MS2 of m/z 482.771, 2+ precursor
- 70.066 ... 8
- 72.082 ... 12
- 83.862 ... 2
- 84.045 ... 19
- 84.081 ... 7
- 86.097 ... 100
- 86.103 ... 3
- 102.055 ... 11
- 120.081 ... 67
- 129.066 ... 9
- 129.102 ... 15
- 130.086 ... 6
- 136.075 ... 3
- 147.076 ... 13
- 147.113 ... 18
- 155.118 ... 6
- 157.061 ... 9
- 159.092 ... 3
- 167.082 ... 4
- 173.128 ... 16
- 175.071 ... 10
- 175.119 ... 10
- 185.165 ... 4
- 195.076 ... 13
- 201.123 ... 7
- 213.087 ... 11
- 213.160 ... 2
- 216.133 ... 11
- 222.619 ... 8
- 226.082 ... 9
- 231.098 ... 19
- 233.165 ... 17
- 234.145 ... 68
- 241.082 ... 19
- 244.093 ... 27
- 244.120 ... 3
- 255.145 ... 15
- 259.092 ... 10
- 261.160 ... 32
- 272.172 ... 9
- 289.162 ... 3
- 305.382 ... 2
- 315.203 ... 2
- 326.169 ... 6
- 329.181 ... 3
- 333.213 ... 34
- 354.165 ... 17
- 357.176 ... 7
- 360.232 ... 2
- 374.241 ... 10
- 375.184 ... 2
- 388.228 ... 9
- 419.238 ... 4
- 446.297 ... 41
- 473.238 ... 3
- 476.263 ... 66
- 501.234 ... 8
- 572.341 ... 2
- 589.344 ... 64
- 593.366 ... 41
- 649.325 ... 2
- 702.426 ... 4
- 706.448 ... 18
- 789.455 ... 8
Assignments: 147.11 y1; 234.15 y2; 333.21 y3; 446.30 y4; 593.37 y5; 706.45 y6; 259.09 b2; 129.10 y1-H2O; 130.09 y1-NH3; 216.13 y2-H2O; 315.20 y3-H2O; 241.08 b2-H2O; 354.17 b3-H2O; 501.23 b4-H2O; 102.06 a1; 231.10 a2; 185.17 internal-LV-CO; 213.16 internal-LV; 233.17 internal-LF-CO; 261.16 internal-LF; 374.24 internal-LFL; 72.08 imm V; 84.05 imm E-H2O; 84.08 imm K-NH3; 86.10 imm L/I; 120.08 imm F
Candidates:
  EELFLVSK (prob. 0.99)
Chemical formula: C45H73N9O14; Explained intensity: 61%; Protein match: NADP-dependent oxidoreductase domain-containing protein (BJF96_g1088, A0A2J8CTC6); Position in protein: 73-80; Species: Verticillium dahliae; Observed mass: 963.527 Da

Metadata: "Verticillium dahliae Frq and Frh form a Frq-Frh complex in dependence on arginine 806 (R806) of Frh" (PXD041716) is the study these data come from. Organism(s): Verticillium dahliae JR2. The sample: strain: JR2; material: mycelium; medium: simulated xylem medium; time: 2 days; extract: GFP pull-down eluate. The peptides result from digestion with trypsin. The mass spectrometer was Q Exactive HF. Where isotope peaks gave a fragment's charge, it was converted to its singly charged m/z.